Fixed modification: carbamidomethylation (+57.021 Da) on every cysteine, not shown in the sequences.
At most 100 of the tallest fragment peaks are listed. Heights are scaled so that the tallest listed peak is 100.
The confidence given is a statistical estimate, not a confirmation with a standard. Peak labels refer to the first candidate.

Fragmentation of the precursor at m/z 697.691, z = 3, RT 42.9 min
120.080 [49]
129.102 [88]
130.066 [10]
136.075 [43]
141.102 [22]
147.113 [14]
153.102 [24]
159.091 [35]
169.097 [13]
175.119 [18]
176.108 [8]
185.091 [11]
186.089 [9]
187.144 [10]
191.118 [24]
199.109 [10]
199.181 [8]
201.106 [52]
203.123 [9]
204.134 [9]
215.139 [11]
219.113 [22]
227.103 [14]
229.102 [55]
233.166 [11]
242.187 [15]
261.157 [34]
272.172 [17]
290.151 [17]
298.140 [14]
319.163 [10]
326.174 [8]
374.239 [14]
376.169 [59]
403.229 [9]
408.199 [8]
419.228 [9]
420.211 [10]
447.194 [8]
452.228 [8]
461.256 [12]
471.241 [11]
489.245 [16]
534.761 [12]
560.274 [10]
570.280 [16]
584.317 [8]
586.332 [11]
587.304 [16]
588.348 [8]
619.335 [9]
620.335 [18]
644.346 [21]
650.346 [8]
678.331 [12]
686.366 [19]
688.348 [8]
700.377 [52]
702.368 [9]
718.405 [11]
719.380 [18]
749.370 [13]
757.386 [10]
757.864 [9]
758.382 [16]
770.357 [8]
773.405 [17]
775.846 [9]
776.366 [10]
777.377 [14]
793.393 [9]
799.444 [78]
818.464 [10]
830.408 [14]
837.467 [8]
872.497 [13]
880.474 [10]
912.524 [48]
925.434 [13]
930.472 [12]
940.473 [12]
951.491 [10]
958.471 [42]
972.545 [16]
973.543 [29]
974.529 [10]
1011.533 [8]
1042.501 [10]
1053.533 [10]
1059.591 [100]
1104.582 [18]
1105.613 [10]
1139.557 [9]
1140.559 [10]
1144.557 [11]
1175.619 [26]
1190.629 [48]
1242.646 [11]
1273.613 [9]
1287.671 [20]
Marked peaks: {"129.102": "y_1-18", "120.080": "imm. F", "958.471": "b_9", "159.091": "imm. W", "686.366": "b_6", "719.380": "y_7", "620.335": "y_6", "773.405": "b_7", "587.304": "b_5", "147.113": "y_1", "830.408": "b_8", "678.331": "b_12-17^2", "930.472": "y_9-17", "940.473": "b_9-18", "1144.557": "b_10", "420.211": "y_4", "818.464": "y_8", "319.163": "y_3", "1273.613": "b_11", "204.134": "y_2", "702.368": "y_7-17"}
Candidate: RPDFAVSGQWEVVTVTN(deam)GK
Certainty: fairly confident
Alternatives: -
Mods: deamidation on N17; Calculated mass: 2090.0433 Da; Backbone bonds with an ion: 13 of 18; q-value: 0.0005; Observed mass: 2090.051 Da; Order not fixed by the main ion series: R1-A5, T14-V15

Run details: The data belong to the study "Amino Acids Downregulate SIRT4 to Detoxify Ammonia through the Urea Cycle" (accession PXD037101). The sample was prepared from Mus musculus. The sample: material: liver; extract: carbamyl-lysine peptide immunoenrichment. Protein digestion was performed with trypsin. The peptide ions were fragmented by HCD; the mass spectrometer was Orbitrap Fusion Lumos.